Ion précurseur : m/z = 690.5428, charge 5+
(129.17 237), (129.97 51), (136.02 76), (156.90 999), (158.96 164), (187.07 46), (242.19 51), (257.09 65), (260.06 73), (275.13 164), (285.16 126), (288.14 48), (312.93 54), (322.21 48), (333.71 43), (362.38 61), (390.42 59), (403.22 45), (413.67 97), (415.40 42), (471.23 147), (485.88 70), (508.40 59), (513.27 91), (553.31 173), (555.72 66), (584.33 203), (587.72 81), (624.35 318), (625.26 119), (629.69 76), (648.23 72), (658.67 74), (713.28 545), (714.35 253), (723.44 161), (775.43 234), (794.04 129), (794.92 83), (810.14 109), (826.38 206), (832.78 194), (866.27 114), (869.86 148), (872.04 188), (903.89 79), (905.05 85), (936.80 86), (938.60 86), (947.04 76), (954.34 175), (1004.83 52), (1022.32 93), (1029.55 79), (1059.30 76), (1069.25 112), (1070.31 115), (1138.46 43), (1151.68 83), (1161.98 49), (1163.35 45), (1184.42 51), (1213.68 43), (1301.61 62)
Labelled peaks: 136.02 = imm Y, 158.96 = imm W, 275.13 = y2, 285.16 = b2, 312.93 = y5^2, 362.38 = y6^2, 413.67 = b7^2, 471.23 = b4, 513.27 = b9^2, 553.31 = y4, 584.33 = b5, 624.35 = y5, 625.26 = y5 iso1, 713.28 = b6 or y17^3, 723.44 = y6, 775.43 = y18^3, 826.38 = b7, 832.78 = y20^3, 872.04 = b21^3, 954.34 = b8, 1069.25 = y17^2, 1151.68 = y10, 1161.98 = y18^2
Shortlist:
- HFGELEIQATWYEKLHEWEDALVAYDKK: high, 99%
Error: +0.0 ppm
Matched intensity: 47%
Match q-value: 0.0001
From protein: Serine/threonine-protein kinase mTOR (Mtor, Q9JLN9)
Location: 1439-1466
Protein's organism: Mus musculus
Measured neutral mass: 3447.678 Da

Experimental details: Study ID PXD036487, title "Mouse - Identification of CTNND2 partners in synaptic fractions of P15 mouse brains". The sample comes from Mus musculus. Experimental condition: strain: Swiss; material: brain synaptic membrane fraction; time: postnatal day 15. Proteolysis was carried out with trypsin. Peptides were fragmented with HCD and the spectra were recorded on Orbitrap Fusion. Fragment tolerance: 0.5 m/z.